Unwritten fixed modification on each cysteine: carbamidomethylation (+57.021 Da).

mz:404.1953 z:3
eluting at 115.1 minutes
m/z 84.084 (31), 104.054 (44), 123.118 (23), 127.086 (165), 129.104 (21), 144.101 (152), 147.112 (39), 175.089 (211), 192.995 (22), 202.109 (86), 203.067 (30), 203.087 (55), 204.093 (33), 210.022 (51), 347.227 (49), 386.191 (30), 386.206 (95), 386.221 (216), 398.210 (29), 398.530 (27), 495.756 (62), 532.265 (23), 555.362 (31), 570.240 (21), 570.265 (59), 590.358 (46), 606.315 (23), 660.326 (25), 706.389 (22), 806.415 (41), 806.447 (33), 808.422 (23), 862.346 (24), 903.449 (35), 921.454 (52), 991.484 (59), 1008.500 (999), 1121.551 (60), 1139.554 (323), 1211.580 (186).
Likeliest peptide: AMSDTDKDSLK
ID confidence: confident, 99%
Other candidates: none
PTMs: none
Chemical formula: C48H83N13O21S
Theoretical neutral mass: 1209.5547 Da
Precursor mass error: +7.7 ppm
Intensity explained: 62%
Cleavages seen: 7 of 10
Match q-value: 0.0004
Measured neutral mass: 1209.564 Da
Explained peaks:
y1 147.11
y3 347.23
y5 590.36
y7 806.42
y8 921.45
y9 1008.50
y10 1139.55
y10++ 570.27
b2 203.09
y1-H2O 129.10
y8-H2O 903.45
y9-NH3 991.48
y9-H2O++ 495.76
y10-H2O 1121.55
a2 175.09
parent-NH3+++ 398.53
internal SD 203.07
imm. M 104.05

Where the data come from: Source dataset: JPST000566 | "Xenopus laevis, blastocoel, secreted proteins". Taxon: Xenopus laevis. NanoLC-MS/MS with miniaturized spray columns on Orbitrap Fusion Lumos, TripleTOF 5600 or Q Exactive. The digesting enzyme was trypsin.